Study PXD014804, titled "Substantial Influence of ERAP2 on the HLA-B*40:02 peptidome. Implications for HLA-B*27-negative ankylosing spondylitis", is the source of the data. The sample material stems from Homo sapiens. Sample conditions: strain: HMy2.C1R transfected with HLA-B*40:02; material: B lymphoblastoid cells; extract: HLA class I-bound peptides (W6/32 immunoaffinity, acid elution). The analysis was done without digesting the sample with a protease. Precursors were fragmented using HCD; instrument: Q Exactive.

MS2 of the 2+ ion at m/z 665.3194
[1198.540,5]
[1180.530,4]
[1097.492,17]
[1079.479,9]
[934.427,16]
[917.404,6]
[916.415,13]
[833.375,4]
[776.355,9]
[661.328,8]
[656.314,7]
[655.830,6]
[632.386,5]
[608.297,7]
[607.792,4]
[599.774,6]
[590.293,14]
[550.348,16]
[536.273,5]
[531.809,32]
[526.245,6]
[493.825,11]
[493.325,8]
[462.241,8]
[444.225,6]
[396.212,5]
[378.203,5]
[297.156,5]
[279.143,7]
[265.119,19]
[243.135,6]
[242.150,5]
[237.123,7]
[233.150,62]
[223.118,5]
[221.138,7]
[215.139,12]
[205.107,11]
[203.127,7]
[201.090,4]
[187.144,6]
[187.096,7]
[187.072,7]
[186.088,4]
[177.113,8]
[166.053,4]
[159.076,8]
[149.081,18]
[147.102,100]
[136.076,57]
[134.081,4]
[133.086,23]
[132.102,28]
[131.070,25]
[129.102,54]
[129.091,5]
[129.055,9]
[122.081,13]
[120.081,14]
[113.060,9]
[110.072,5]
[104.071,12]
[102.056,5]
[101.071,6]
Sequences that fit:
1. GEKFQADGTYTL	0.99
Error: -0.5 ppm
Intensity explained: 45%
Bond coverage: 9 of 11
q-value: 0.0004
Taxon: Homo sapiens
Measured neutral mass: 1328.624 Da
Residues the ladder does not order: G1-E2, K3-F4
Assignments:
233.150,y2
136.076,Imm-Y
132.102,y1
265.119,int TY
1097.492,b10
934.427,b9
590.293,b5
120.081,Imm-F
916.415,b9-H2O
215.139,y2-H2O
776.355,b7
1079.479,b10-H2O
661.328,b6
462.241,b4
159.076,a2
187.072,b2
656.314,parent-H2O++
237.123,int TY-CO
599.774,b11++
101.071,Imm-Q
917.404,b9-NH3
444.225,b4-H2O
378.203,y3-H2O
536.273,y5-H2O
102.056,Imm-E
1198.540,b11
297.156,b3-H2O
396.212,y3
833.375,b8
1180.530,b11-H2O